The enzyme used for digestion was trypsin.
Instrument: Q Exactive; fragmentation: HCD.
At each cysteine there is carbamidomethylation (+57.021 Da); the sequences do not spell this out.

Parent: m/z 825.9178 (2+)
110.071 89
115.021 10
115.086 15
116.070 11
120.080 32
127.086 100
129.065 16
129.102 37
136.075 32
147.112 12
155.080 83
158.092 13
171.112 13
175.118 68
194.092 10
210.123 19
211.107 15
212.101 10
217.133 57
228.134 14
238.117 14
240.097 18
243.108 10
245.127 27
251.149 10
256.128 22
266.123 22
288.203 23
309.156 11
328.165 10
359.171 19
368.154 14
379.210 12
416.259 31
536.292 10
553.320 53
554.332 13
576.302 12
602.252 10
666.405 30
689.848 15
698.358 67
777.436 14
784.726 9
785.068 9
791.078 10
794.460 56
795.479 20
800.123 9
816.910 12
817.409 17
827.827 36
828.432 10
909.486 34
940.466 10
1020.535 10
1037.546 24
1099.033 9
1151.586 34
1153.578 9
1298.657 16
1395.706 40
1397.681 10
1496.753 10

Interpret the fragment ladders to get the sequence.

The uncharged mass of the precursor at m/z 825.9178 (2+) is 1649.821 Da.

Beginning at water plus a proton (19.018), read the y ions from the C-terminus:
y1 175.118: +156.100 = R
y2 288.203: +113.085 = L/I
y3 416.259: +128.056 = Q
y4 553.320: +137.061 = H
y5 666.405: +113.085 = L/I
y6 794.460: +128.055 = Q
y7 909.486: +115.026 = a gap consistent with D
y8 1037.546: +128.060 = Q
y9 1151.586: +114.040 = N
y10 1298.657: +147.071 = F
y11 1395.706: +97.049 = P
y12 1496.753: +101.047 = T
Last y ion to MH+: 154.08 = maybe G + P; order not shown

b ions in order from the N-terminus, measured from a proton (1.007):
b2 155.080: +154.073 = maybe G + P; order not shown
b3 256.128: +101.048 = T

These steps get as far as (154.073 Da)TPFNQ(115.026 Da)QLHQLR, leaving the gaps open. I and L are not distinguished.

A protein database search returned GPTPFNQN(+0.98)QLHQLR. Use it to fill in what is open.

154.073 = GP (calculated 154.074)
115.026 = N(+0.98) (calculated 115.027)
Whole peptide: calculated 1649.827 Da, measured 1649.821.

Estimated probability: 99%
Ion assignments: 110.071 (Imm-H) | 120.080 (Imm-F) | 127.086 (a2) | 155.080 (b2) | 158.092 (y1-NH3) | 175.118 (y1) | 217.133 (PF-CO internal) | 228.134 (a3) | 238.117 (b3-H2O) | 243.108 (NQ internal) | 245.127 (PF internal) | 251.149 (LH internal) | 256.128 (b3) | 266.123 (HQ internal) | 288.203 (y2) | 359.171 (PFN internal) | 379.210 (QLH internal) | 416.259 (y3) | 536.292 (y4-NH3) | 553.320 (y4) | 576.302 (y9++) | 602.252 (PFNQN(+0.98) internal) | 666.405 (y5) | 689.848 (y11-NH3++) | 698.358 (y11++) | 777.436 (y6-NH3) | 794.460 (y6) | 816.910 (precursor-H2O++) | 817.409 (precursor-NH3++) | 909.486 (y7) | 1037.546 (y8) | 1151.586 (y9) | 1298.657 (y10) | 1395.706 (y11) | 1496.753 (y12)